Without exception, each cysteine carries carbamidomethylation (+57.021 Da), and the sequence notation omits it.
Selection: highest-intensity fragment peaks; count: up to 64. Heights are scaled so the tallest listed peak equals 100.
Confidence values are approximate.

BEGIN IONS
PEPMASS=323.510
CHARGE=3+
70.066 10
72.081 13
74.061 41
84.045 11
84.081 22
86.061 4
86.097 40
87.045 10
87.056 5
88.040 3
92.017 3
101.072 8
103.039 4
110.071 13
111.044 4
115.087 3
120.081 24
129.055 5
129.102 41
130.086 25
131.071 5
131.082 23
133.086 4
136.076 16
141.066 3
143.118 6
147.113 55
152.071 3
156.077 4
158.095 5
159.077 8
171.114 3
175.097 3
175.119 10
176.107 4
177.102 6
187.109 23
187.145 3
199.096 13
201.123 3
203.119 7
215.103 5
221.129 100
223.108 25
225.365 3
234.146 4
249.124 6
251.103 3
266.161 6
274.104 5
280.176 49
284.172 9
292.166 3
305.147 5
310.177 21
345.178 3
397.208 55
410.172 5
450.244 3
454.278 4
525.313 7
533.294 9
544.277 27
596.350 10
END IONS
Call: SADVAAGLHK
Posterior probability: 99%
Modified residues: none | Chemical formula: C41H69N13O14 | Calculated monoisotopic mass: 967.5087 Da | Bonds covered: 7 of 9 | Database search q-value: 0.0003 | Residues whose order the peaks leave open: S1-A2, G7-L8
Labelled peaks: 72.081 -> Imm-V, 74.061 -> y1^2, 84.081 -> Imm-K-17, 86.097 -> Imm-L/I, 88.040 -> Imm-D, 110.071 -> Imm-H, 129.102 -> y1-18, 130.086 -> y1-17, 131.082 -> a2, 141.066 -> b2-18, 147.113 -> y1, 159.077 -> b2, 266.161 -> y2-18, 274.104 -> b3, 284.172 -> y2, 454.278 -> y4, 525.313 -> y5, 596.350 -> y6

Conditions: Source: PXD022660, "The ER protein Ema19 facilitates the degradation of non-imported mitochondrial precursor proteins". The study's record names Chlamydomonas reinhardtii and Saccharomyces cerevisiae. Proteolysis was carried out with trypsin. What were the spectra measured on? Q Exactive HF. Charge deconvolution was applied to those fragments whose charge was readable.